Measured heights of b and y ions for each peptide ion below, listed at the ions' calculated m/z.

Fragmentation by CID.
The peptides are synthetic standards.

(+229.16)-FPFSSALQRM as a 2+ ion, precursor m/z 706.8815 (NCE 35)
-----
x=377.239 y=33 "b(1)";
x=434.218 y=1 "y(3)";
x=474.291 y=2 "b(2)";
x=518.766 y=2 "y(9)²⁺";
x=547.302 y=3 "y(4)";
x=618.339 y=6 "y(5)";
x=621.360 y=5 "b(3)";
x=632.356 y=21 "b(9)²⁺";
x=792.403 y=5 "y(7)";
x=795.424 y=4 "b(5)";
x=866.461 y=13 "b(6)";
x=939.472 y=4 "y(8)";
x=979.545 y=10 "b(7)";
x=1036.524 y=100 "y(9)";
x=1107.604 y=5 "b(8)"
-----

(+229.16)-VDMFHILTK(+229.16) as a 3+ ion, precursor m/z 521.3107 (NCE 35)
-----
x=376.276 y=14 "y(1)";
x=420.779 y=4 "y(5)²⁺";
x=430.220 y=100 "b(5)²⁺";
x=444.266 y=8 "b(2)";
x=477.323 y=32 "y(2)";
x=486.762 y=53 "b(6)²⁺";
x=543.304 y=16 "b(7)²⁺";
x=559.833 y=5 "y(7)²⁺";
x=575.306 y=2 "b(3)";
x=590.407 y=49 "y(3)";
x=593.828 y=5 "b(8)²⁺";
x=703.492 y=20 "y(4)";
x=722.374 y=18 "b(4)";
x=859.433 y=6 "b(5)"
-----

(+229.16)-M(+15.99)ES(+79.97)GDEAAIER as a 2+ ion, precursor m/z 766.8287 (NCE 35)
-----
x=304.162 y=5 "y(2)";
x=344.685 y=2 "y(6)²⁺";
x=377.206 y=10 "b(1)";
x=402.198 y=1 "y(7)²⁺";
x=417.246 y=10 "y(3)";
x=430.709 y=5 "y(8)²⁺";
x=488.283 y=13 "y(4)";
x=506.248 y=22 "b(2)";
x=514.208 y=2 "y(9)²⁺";
x=559.320 y=39 "y(5)";
x=673.247 y=38 "b(3)";
x=688.362 y=100 "y(6)";
x=730.268 y=15 "b(4)";
x=803.389 y=5 "y(7)";
x=845.295 y=48 "b(5)";
x=860.411 y=66 "y(8)";
x=974.338 y=16 "b(6)";
x=1027.409 y=17 "y(9)";
x=1045.375 y=11 "b(7)";
x=1116.412 y=12 "b(8)";
x=1156.452 y=2 "y(10)";
x=1229.496 y=9 "b(9)";
x=1358.538 y=17 "b(10)"
-----

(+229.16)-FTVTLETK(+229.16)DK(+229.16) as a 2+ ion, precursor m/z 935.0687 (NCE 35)
-----
x=376.276 y=70 "y(1)";
x=377.239 y=22 "b(1)";
x=478.286 y=19 "b(2)";
x=491.303 y=10 "y(2)";
x=539.829 y=1 "y(5)²⁺";
x=577.355 y=21 "b(3)";
x=596.371 y=4 "y(6)²⁺";
x=646.895 y=5 "y(7)²⁺";
x=678.402 y=24 "b(4)";
x=689.921 y=8 "b(8)²⁺";
x=696.429 y=5 "y(8)²⁺";
x=747.434 y=73 "b(9)²⁺";
x=791.486 y=19 "b(5)";
x=848.561 y=22 "y(3)";
x=920.529 y=27 "b(6)";
x=949.608 y=32 "y(4)";
x=1021.577 y=6 "b(7)";
x=1078.651 y=24 "y(5)";
x=1191.735 y=19 "y(6)";
x=1292.783 y=43 "y(7)";
x=1378.835 y=10 "b(8)";
x=1391.851 y=16 "y(8)";
x=1492.899 y=32 "y(9)";
x=1493.862 y=100 "b(9)"
-----

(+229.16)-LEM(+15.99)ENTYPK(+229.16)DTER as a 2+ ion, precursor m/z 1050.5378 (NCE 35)
-----
x=405.209 y=100 "y(3)";
x=472.297 y=33 "b(2)";
x=963.465 y=33 "b(6)";
x=974.547 y=100 "y(6)";
x=1137.610 y=33 "y(7)";
x=1352.701 y=33 "y(9)";
x=1695.866 y=67 "b(10)"
-----

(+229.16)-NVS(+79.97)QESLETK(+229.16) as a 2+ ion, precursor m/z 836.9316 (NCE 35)
-----
x=344.213 y=42 "b(1)";
x=376.276 y=29 "y(1)";
x=403.745 y=1 "y(5)²⁺";
x=443.282 y=43 "b(2)";
x=477.323 y=85 "y(2)";
x=606.366 y=44 "y(3)";
x=610.280 y=2 "b(3)";
x=719.450 y=30 "y(4)";
x=738.339 y=13 "b(4)";
x=806.482 y=100 "y(5)";
x=867.381 y=42 "b(5)";
x=935.525 y=38 "y(6)";
x=954.413 y=3 "b(6)";
x=1063.583 y=99 "y(7)";
x=1067.497 y=4 "b(7)";
x=1196.540 y=32 "b(8)";
x=1230.582 y=23 "y(8)";
x=1297.587 y=4 "b(9)";
x=1329.650 y=7 "y(9)"
-----

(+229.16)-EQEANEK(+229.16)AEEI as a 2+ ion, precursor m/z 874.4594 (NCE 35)
-----
x=359.213 y=8 "b(1)";
x=474.266 y=1 "y(6)²⁺";
x=487.271 y=8 "b(2)";
x=531.287 y=1 "y(7)²⁺";
x=566.806 y=2 "y(8)²⁺";
x=616.314 y=13 "b(3)";
x=631.327 y=4 "y(9)²⁺";
x=644.351 y=29 "b(7)²⁺";
x=679.869 y=25 "b(8)²⁺";
x=687.351 y=11 "b(4)";
x=744.391 y=79 "b(9)²⁺";
x=801.394 y=12 "b(5)";
x=808.912 y=100 "b(10)²⁺";
x=818.482 y=64 "y(5)";
x=930.437 y=15 "b(6)";
x=947.525 y=8 "y(6)";
x=1061.568 y=8 "y(7)";
x=1132.605 y=12 "y(8)";
x=1261.647 y=4 "y(9)";
x=1389.706 y=5 "y(10)"
-----

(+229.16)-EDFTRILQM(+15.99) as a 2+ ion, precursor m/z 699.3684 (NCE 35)
-----
x=359.213 y=12 "b(1)";
x=474.240 y=75 "b(2)";
x=552.816 y=12 "b(7)²⁺";
x=616.845 y=100 "b(8)²⁺";
x=621.308 y=12 "b(3)";
x=924.497 y=50 "y(7)"
-----

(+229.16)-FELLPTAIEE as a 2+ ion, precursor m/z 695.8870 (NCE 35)
-----
x=277.103 y=14 "y(2)";
x=377.239 y=3 "b(1)";
x=390.187 y=7 "y(3)";
x=461.224 y=6 "y(4)";
x=506.281 y=4 "b(2)";
x=562.272 y=22 "y(5)";
x=619.365 y=16 "b(3)";
x=659.325 y=77 "y(6)";
x=732.449 y=100 "b(4)";
x=772.409 y=7 "y(7)";
x=829.502 y=2 "b(5)";
x=885.493 y=2 "y(8)";
x=930.550 y=10 "b(6)";
x=1001.587 y=40 "b(7)";
x=1014.535 y=2 "y(9)";
x=1114.671 y=57 "b(8)";
x=1243.714 y=2 "b(9)"
-----

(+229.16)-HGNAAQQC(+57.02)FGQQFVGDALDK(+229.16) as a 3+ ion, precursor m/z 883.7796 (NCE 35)
-----
x=305.169 y=2 "b(4)²⁺";
x=340.688 y=1 "b(5)²⁺";
x=367.229 y=4 "b(1)";
x=376.276 y=15 "y(1)";
x=404.717 y=1 "b(6)²⁺";
x=468.746 y=5 "b(7)²⁺";
x=473.774 y=2 "y(7)²⁺";
x=491.303 y=17 "y(2)";
x=538.294 y=3 "b(3)";
x=547.308 y=2 "y(8)²⁺";
x=548.761 y=6 "b(8)²⁺";
x=604.387 y=23 "y(3)";
x=609.331 y=4 "b(4)";
x=611.337 y=2 "y(9)²⁺";
x=622.296 y=4 "b(9)²⁺";
x=650.806 y=6 "b(10)²⁺";
x=675.424 y=23 "y(4)";
x=680.368 y=9 "b(5)";
x=703.878 y=2 "y(11)²⁺";
x=714.836 y=32 "b(11)²⁺";
x=778.865 y=42 "b(12)²⁺";
x=790.451 y=19 "y(5)";
x=808.426 y=15 "b(6)";
x=847.472 y=100 "y(6)";
x=852.399 y=99 "b(13)²⁺";
x=857.427 y=5 "y(13)²⁺";
x=901.933 y=50 "b(14)²⁺";
x=921.456 y=6 "y(14)²⁺";
x=930.444 y=18 "b(15)²⁺";
x=936.485 y=15 "b(7)";
x=946.541 y=35 "y(7)";
x=985.486 y=1 "y(15)²⁺";
x=987.958 y=18 "b(16)²⁺";
x=1021.004 y=2 "y(16)²⁺";
x=1023.476 y=37 "b(17)²⁺";
x=1056.523 y=2 "y(17)²⁺";
x=1080.018 y=31 "b(18)²⁺";
x=1093.609 y=27 "y(8)";
x=1096.516 y=7 "b(8)";
x=1137.532 y=20 "b(19)²⁺";
x=1142.055 y=3 "y(19)²⁺";
x=1221.668 y=8 "y(9)";
x=1243.584 y=9 "b(9)";
x=1300.605 y=5 "b(10)";
x=1406.748 y=5 "y(11)";
x=1428.664 y=6 "b(11)";
x=1553.816 y=2 "y(12)"
-----